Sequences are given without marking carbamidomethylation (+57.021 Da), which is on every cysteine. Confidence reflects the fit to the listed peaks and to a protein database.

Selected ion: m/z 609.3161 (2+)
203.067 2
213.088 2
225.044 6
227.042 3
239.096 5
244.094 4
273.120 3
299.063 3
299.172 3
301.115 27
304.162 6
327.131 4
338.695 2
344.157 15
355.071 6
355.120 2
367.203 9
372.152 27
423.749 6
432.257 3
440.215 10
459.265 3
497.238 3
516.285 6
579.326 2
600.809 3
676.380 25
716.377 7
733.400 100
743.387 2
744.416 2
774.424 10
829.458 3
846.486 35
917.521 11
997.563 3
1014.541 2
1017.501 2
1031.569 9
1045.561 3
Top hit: GENAIGPFKER (90%)
Elemental formula: C53H84N16O17 | Theoretical neutral mass: 1216.6200 Da | Intensity explained: 82% | Protein: Arylphorin-like (LOC113516215, A0ABM3N0F0) | Protein positions: 251-261 | Species: Galleria mellonella | Precursor neutral mass: 1216.618 Da | Order not fixed by the main ion series: G1-E2, E10-R11
Identified fragments:
304.162  y2
432.257  y3
579.326  y4
676.380  y5
338.695  y5++
733.400  y6
367.203  y6++
846.486  y7
423.749  y7++
917.521  y8
459.265  y8++
1031.569  y9
516.285  y9++
301.115  b3
372.152  b4
716.377  y6-NH3
829.458  y7-NH3
1014.541  y9-NH3
273.120  a3
344.157  a4
600.809  precursor-NH3++
244.094  internal EN
299.172  internal NAI

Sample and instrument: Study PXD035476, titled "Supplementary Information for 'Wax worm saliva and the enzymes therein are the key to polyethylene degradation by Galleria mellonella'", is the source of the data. Taxon: Galleria mellonella. Saliva diluted in Tris-Cl/NaCl/DTT/glycerol buffer; tryptic peptides separated on Easy-nLC 1000 with PepMap C18 (15 cm), 60 min gradient; Q Exactive HF, data-dependent top-15 HCD, positive mode; Sequest/Proteome Discoverer search. Sample conditions: material: saliva; time: larva; medium: beeswax. The proteins underwent trypsin digestion. These spectra were measured on Q Exactive HF.